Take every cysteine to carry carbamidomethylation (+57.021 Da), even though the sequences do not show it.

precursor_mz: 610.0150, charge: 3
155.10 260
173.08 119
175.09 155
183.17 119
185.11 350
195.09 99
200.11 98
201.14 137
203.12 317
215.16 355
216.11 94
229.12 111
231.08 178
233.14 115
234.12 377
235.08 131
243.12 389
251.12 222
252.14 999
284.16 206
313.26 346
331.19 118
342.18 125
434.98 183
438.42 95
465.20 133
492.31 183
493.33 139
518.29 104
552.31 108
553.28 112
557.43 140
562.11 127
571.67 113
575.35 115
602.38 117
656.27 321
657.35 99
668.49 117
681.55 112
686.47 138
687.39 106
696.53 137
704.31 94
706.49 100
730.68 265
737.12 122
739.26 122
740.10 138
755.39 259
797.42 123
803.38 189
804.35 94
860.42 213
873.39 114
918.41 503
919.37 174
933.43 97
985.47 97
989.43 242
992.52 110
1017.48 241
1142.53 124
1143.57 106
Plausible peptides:
1. IELHGK[Label:13C(6)15N(2)]PIEVEHSVPK[Label:13C(6)15N(2)] (confidence 0.99)
PTMs: a heavy SILAC label on K6 and a heavy SILAC label on K16
Precursor mass error: +0.3 ppm
Share of listed intensity explained: 30%
Cleavages seen: 9 of 15
From protein: Insulin-like growth factor 2 mRNA-binding protein 3 (IGF2BP3, O00425)
Species: Homo sapiens
Precursor neutral mass: 1827.023 Da
Residues the ladder does not order: I1-E2, G5-K6, P7-E9, H12-V14
Ion assignments: 155.10 [y1], 215.16 [a2], 234.12 [y2-H2O], 243.12 [b2], 252.14 [y2], 575.35 [y5], 668.49 [y12++], 686.47 [b6], 704.31 [y6], 737.12 [y13++], 803.38 [y7], 804.35 [y7 isotope], 1142.53 [y10], 1143.57 [y10 isotope]

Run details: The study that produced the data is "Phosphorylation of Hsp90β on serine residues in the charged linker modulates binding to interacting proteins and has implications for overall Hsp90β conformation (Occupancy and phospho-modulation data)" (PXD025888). Derived from Homo sapiens. Data acquired on Orbitrap Fusion. Fragment m/z values are accurate only to about 0.5.